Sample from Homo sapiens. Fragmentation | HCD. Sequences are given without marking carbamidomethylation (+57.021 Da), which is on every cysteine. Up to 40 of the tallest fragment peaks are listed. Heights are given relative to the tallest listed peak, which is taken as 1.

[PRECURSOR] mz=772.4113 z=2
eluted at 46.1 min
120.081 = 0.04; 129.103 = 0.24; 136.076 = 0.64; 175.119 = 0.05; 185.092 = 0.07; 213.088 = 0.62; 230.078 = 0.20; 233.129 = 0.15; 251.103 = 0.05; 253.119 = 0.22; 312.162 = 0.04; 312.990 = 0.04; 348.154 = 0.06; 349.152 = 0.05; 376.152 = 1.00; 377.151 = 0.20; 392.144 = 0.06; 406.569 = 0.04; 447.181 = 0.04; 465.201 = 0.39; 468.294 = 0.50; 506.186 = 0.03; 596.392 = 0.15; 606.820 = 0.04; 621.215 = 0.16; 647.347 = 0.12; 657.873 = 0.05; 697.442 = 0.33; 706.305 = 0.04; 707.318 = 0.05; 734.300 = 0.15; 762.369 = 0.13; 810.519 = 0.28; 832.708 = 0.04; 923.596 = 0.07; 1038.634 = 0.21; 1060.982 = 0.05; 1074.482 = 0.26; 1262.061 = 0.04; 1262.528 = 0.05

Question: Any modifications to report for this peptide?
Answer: No, nothing to report.

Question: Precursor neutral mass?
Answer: First m/z − 1.00728, then × 2: 1542.808 Da.

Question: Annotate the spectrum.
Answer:
175.12,y1
468.29,y4
596.39,y5
697.44,y6
810.52,y7
923.60,y8
1038.63,y9
657.87,y11 2+
230.08,b2
377.15,b3
506.19,b4
621.22,b5
734.30,b6
349.15,a3
706.31,a6
392.14,internal FED
120.08,immonium F

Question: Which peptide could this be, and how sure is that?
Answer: DNFEDIITKPPVR (prob. 99%)